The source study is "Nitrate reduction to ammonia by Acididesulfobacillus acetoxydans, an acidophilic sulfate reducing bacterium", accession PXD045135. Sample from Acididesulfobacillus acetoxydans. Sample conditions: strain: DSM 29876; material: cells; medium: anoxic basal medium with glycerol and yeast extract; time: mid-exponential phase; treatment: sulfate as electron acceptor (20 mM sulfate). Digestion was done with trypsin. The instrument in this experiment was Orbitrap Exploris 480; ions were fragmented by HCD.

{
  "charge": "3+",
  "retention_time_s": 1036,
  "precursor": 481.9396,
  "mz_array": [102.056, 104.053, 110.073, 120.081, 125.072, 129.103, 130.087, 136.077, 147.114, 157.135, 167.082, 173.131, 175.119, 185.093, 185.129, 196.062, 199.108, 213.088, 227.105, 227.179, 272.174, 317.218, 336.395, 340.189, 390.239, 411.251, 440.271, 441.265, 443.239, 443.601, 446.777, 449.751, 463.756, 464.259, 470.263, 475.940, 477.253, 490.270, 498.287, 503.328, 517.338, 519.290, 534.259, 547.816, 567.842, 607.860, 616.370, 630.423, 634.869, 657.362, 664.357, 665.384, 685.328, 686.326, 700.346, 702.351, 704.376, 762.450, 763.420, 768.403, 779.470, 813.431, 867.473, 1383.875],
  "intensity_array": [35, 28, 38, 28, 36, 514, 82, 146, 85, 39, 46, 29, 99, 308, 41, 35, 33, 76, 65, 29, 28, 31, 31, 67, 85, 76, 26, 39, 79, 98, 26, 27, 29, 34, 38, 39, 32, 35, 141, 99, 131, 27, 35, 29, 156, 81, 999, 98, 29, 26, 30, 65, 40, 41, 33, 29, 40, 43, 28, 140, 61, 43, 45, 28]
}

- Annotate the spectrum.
  175.119 y1 +R
779.470 y6
390.239 y6^2+
446.777 y7^2+ +L
503.328 y8^2+ +L
567.842 y9^2+ +E
616.370 y10^2+ +P
411.251 y10^3+
443.601 y11^3+ +P
213.088 b2 +DP
665.384 y5-NH3
762.450 y6-NH3
607.860 y10-NH3^2+
534.259 b5-H2O
185.093 a2
475.940 parent-H2O^3+
199.108 int PE-CO
227.105 int PE
340.189 int PEL
102.056 imm. E
110.073 imm. H

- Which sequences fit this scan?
  DPPELLPHTIRR
Confidence: 0.90
Also possible: none
Another precursor seems to contribute: IDRENGKISLGLK/3 at m/z 481.62, with y1 147.114, y3 317.218, y5 517.338, y6 630.423, b6 685.328, b7 813.431